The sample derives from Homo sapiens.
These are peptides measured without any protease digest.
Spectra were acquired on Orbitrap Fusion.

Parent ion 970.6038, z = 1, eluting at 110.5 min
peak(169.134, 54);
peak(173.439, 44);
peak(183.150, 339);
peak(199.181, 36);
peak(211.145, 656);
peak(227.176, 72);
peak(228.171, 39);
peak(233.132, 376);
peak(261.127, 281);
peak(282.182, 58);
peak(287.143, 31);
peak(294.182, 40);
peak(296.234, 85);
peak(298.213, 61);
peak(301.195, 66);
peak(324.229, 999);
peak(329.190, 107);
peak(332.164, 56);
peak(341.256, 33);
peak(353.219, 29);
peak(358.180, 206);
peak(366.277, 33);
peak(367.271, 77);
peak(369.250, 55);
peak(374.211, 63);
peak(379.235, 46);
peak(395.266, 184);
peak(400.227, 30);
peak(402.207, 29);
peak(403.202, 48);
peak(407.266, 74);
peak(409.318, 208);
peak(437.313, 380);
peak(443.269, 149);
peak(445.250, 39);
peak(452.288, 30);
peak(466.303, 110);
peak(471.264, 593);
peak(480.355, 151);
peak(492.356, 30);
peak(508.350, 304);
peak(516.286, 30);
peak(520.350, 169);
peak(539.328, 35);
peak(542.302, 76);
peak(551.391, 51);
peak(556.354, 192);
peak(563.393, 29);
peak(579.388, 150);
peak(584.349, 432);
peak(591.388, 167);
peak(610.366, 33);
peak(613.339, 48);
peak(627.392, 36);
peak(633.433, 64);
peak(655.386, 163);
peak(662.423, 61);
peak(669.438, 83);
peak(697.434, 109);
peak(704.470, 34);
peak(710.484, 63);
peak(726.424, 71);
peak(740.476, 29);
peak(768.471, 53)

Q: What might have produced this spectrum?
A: M[+15.9949]LPLLAALL (high)

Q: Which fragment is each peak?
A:
mz,ion
227.176,y2-H2O
233.132,a2
261.127,b2
294.182,b3-CH4SO
298.213,y3-H2O
324.229,internal LPL
358.180,b3
369.250,y4-H2O
395.266,internal PLLA
407.266,b4-CH4SO
437.313,internal LPLL
443.269,a4
466.303,internal PLLAA
471.264,b4
520.350,b5-CH4SO
556.354,a5
579.388,internal PLLAAL
584.349,b5
591.388,b6-CH4SO
627.392,a6
655.386,b6
662.423,b7-CH4SO
710.484,y7
726.424,b7

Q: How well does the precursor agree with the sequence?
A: Calculation gives m/z 970.6006, hence an error of +3.3 ppm.